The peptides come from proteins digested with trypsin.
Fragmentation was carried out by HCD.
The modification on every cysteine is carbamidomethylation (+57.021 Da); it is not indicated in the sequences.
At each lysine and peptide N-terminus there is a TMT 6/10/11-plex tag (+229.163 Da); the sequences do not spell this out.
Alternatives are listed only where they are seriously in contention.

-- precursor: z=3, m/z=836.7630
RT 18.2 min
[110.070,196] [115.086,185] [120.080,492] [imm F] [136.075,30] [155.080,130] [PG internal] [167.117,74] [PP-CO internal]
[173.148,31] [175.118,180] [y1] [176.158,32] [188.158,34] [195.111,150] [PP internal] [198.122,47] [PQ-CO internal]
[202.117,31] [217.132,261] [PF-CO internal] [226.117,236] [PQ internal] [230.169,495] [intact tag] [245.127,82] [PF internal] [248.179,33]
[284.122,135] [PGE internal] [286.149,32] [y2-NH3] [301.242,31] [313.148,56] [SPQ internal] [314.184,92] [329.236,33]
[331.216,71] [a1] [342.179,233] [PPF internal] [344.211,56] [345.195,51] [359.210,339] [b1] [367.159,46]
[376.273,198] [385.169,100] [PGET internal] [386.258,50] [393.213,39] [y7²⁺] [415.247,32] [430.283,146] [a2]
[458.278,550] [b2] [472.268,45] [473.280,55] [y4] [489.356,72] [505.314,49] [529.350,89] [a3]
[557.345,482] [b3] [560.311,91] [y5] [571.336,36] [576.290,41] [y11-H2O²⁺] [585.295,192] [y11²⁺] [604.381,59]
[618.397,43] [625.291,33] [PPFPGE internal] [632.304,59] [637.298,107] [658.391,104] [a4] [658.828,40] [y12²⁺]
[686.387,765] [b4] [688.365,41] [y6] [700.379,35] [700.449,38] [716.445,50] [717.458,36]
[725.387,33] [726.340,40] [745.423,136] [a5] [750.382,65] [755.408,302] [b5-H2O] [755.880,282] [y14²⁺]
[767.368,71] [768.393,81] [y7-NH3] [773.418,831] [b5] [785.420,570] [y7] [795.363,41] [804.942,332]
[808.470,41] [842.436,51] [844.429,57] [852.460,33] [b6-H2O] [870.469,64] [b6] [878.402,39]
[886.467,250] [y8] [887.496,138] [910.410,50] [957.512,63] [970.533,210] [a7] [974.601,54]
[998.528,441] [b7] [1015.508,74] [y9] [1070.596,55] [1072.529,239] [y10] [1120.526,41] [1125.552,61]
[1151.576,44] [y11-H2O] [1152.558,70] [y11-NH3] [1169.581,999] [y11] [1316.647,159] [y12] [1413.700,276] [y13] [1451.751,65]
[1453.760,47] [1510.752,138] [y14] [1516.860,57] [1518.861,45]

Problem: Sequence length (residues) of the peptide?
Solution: It has 21 residues.

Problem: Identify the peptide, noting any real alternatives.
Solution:
- EVVESPQPPFPGETPQSGLQR | very strong, 99%
Probably co-isolated: NAGVEGSLIVEK, charge 2, m/z 837.49; its peaks: y1 (376.273); b2 (415.247); b3 (472.268); y2 (505.314); b4 (571.336); y3 (604.381); b5 (700.379); b7 (844.429); b8 (957.512); y7 (974.601); b9 (1070.596)